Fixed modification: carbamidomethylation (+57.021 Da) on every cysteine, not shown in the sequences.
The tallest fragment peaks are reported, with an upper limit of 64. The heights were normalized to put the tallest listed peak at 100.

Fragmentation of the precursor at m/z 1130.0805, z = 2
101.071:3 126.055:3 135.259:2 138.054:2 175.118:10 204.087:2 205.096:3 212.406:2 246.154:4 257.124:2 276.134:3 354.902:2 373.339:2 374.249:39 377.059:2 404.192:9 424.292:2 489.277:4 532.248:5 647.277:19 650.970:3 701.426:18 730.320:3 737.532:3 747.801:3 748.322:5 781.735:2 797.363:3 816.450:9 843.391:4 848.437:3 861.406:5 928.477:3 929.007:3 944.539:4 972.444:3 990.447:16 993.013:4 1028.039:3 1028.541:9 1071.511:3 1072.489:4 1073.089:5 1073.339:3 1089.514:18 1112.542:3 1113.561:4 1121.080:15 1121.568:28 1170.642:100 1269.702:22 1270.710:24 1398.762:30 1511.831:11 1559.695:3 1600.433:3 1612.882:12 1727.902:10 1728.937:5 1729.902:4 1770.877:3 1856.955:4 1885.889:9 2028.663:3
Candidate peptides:
1. FGAQQDTIEVPEKDLVDKAR (confidence 99%)
Elemental formula: C98H159N27O34
Monoisotopic mass: 2258.1543 Da
Error: -3.5 ppm
Intensity explained: 84%
Source protein: DNA replication licensing factor MCM2 (MCM2, P49736)
Protein positions: 851-870
Organism: Homo sapiens
Measured neutral mass: 2258.146 Da
Fragment ions:
Imm-Q	101.071
y1	175.118
b2	205.096
y2	246.154
QQ internal	257.124
b3	276.134
y3	374.249
b4	404.192
y4	489.277
b5	532.248
b6	647.277
y6	701.426
b7-H2O	730.320
b7	748.322
y7	816.450
b8-H2O	843.391
b8	861.406
y16 2+	928.477
y8	944.539
b9-H2O	972.444
b9	990.447
y18 2+	1028.039
b10-H2O	1071.511
b10-NH3	1072.489
b10	1089.514
precursor-H2O 2+	1121.080
precursor-NH3 2+	1121.568
y10	1170.642
y11	1269.702
y11 isotope	1270.710
y12	1398.762
y13	1511.831
y14	1612.882
y15	1727.902
b16	1770.877
b17	1885.889

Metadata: The sample was taken from Homo sapiens. Conditions of this sample: extract: whole proteome; method: triplex SILAC (light/medium/heavy), basic reversed-phase fractionation, Q Exactive; silac mix: light lenalidomide 1 uM, medium lenalidomide 10 uM, heavy DMSO; fraction: 19. The proteins underwent trypsin digestion. The experiment used HCD for fragmentation.